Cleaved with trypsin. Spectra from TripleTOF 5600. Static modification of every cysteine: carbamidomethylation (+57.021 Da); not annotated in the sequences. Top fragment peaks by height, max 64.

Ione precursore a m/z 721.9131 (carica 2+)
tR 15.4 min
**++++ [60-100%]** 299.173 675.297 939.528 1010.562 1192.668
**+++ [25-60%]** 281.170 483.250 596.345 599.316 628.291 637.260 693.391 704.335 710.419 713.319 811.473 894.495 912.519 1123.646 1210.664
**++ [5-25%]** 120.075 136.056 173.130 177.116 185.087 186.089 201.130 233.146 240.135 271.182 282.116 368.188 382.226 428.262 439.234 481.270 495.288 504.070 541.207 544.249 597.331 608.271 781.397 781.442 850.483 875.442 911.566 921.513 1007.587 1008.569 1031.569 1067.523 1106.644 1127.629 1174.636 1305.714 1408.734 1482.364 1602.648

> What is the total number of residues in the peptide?
Number of residues: 16.

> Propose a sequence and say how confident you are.
NALLGGALTGAALSLT (prob. 99%)

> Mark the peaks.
{"b2": 186.089, "y2": 233.146, "b3": 299.173, "b7": 597.331, "b8-NH3": 693.391, "b8": 710.419, "b9": 811.473, "b10-H2O": 850.483, "b11-H2O": 921.513, "b11": 939.528, "b12": 1010.562, "y12": 1031.569, "b13": 1123.646, "b14-H2O": 1192.668, "b14": 1210.664}

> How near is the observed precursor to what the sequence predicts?
The theoretical m/z is 721.9143, which gives an error of -1.7 ppm.

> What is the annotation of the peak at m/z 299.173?
m/z 299.173, ion b3, the first 3 residues (NAL), charge 1+.